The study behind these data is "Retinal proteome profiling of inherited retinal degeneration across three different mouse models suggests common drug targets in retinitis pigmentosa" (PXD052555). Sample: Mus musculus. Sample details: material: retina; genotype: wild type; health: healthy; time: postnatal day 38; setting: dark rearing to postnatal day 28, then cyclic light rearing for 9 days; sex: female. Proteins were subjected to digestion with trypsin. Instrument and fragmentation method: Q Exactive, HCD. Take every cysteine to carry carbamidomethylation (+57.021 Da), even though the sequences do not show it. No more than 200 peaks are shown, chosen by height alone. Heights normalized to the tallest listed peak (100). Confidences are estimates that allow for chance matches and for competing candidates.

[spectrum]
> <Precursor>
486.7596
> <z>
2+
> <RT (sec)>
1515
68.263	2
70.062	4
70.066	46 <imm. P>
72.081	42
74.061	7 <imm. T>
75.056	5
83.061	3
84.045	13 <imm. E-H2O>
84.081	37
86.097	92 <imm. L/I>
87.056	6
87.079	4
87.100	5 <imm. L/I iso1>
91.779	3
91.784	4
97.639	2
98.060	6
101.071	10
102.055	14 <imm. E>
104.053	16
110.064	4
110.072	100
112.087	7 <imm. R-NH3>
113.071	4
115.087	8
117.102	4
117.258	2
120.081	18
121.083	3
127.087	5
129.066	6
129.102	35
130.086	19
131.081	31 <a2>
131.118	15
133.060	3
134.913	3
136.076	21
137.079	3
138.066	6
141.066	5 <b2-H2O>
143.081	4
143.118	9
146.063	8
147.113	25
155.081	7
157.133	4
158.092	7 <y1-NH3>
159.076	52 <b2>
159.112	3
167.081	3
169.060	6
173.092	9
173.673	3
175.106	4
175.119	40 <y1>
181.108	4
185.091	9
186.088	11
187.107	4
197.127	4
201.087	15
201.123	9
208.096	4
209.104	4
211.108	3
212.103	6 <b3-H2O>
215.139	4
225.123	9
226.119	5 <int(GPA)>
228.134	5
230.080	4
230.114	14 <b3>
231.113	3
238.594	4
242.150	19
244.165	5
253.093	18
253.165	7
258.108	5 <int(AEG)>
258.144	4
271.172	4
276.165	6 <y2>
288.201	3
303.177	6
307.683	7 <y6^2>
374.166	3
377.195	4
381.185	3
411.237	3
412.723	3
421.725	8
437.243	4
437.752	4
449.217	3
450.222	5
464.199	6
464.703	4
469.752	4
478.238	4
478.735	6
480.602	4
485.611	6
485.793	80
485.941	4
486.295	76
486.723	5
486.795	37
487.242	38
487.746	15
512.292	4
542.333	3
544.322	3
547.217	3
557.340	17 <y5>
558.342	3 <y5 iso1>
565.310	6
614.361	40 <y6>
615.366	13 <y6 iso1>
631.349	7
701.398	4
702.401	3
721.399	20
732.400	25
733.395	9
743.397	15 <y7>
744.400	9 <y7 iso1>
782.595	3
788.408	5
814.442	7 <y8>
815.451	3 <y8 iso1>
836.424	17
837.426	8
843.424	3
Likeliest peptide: SAAEGPALTR [very high]
Mods: none
Chemical formula: C40H69N13O15
Mass error: +1.1 ppm
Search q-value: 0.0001
Precursor neutral mass: 971.505 Da
Residues whose order the peaks leave open: S1-A2, P6-L8